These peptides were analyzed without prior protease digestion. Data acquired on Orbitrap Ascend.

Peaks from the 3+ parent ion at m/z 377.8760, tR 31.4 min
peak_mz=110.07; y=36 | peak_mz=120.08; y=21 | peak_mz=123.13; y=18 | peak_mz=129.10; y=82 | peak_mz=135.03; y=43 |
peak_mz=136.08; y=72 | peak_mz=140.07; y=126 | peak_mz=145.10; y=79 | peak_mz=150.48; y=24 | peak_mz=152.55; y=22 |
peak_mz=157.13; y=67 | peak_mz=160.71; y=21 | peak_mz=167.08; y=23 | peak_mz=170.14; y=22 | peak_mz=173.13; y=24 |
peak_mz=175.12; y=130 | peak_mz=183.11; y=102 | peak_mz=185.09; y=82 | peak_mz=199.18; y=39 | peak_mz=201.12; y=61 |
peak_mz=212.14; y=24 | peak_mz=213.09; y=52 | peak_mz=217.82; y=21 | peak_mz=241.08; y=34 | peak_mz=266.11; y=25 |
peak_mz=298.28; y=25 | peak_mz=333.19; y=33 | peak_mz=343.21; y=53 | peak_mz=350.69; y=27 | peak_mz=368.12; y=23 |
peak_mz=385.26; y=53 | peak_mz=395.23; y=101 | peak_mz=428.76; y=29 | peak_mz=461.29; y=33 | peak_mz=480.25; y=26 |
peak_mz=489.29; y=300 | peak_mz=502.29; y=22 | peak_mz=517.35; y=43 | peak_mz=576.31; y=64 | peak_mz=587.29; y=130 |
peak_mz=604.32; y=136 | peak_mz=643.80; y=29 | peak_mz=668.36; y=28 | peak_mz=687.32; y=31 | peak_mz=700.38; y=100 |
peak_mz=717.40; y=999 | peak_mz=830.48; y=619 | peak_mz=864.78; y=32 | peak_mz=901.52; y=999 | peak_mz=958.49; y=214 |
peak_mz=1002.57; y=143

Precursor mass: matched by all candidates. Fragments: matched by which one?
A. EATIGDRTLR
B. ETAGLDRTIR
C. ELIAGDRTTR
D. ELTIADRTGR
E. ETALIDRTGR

The answer is E. Matched b and y ions by option: 4 for A, 4 for B, 2 for C, 5 for D and 8 for E.

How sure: secure, 99%
Fragment assignments: y1 at 175.12; b2-H2O at 213.09; y3 at 333.19; y6-NH3++ at 350.69; y4 at 489.29; y5-NH3 at 587.29; y5 at 604.32; y6-NH3 at 700.38; y6 at 717.40; y7 at 830.48; y8 at 901.52; y9 at 1002.57